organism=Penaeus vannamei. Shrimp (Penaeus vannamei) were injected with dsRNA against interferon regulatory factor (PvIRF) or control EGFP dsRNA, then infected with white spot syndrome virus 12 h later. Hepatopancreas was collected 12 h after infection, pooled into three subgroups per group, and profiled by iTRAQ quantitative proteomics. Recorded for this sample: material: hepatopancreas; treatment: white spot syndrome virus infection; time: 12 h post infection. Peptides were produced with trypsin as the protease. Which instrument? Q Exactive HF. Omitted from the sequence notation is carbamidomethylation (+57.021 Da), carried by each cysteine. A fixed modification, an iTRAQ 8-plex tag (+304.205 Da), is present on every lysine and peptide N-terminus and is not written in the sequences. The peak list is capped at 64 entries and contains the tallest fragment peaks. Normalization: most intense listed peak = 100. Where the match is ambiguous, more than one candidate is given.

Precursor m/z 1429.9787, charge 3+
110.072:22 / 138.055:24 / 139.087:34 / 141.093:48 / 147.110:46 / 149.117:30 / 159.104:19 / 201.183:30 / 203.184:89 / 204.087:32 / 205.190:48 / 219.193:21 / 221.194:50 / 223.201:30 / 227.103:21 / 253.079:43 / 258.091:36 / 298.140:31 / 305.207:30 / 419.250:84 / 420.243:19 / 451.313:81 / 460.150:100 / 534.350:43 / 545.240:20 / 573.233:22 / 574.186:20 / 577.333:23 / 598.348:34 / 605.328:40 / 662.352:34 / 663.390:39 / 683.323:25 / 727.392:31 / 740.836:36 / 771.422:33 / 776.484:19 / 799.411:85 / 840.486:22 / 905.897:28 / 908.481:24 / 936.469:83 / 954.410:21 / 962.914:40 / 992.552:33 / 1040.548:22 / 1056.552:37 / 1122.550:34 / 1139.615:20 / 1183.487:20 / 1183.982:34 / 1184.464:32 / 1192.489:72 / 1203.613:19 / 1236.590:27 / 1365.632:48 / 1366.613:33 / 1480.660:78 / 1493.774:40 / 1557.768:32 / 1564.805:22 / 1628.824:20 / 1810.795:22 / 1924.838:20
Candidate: NWGHHWNEN[+0.9840]GASDNPCSDIYAGPEAFSEIEM[+15.9949]K
Match probability: 99%
Other candidates: none
Modified residues: deamidation on N9 and oxidation on M31
Elemental formula: C172[13C]14H267N49[15N]2O62S2
Calculated monoisotopic mass: 4286.9159 Da
Explained intensity: 67%
Order taken from the database: G10-D13, P15-D18, I19-Y20, G22-A25, S27-E28
Fragment matches: 451.31 -> y1 | 598.35 -> y2 | 727.39 -> y3 | 840.49 -> y4 | 1056.55 -> y6 | 1203.61 -> y7 | 1557.77 -> y11 | 1628.82 -> y12 | 419.25 -> b1 | 605.33 -> b2 | 662.35 -> b3 | 799.41 -> b4 | 936.47 -> b5 | 1122.55 -> b6 | 1236.59 -> b7 | 1365.63 -> b8 | 683.32 -> b8++ | 1480.66 -> b9 | 740.84 -> b9++ | 1810.80 -> b13 | 905.90 -> b13++ | 1924.84 -> b14 | 962.91 -> b14++ | 1192.49 -> b18++ | 534.35 -> y2-CH4SO | 992.55 -> y6-CH4SO | 1139.62 -> y7-CH4SO | 1493.77 -> y11-CH4SO | 1564.81 -> y12-CH4SO | 954.41 -> b14-NH3++ | 1183.49 -> b18-H2O++ | 1183.98 -> b18-NH3++ | 577.33 -> a2 | 771.42 -> a4 | 908.48 -> a5 | 227.10 -> int PE | 258.09 -> int PC | 298.14 -> int PEA | 460.15 -> int PCSD | 573.23 -> int PCSDI | 110.07 -> immonium H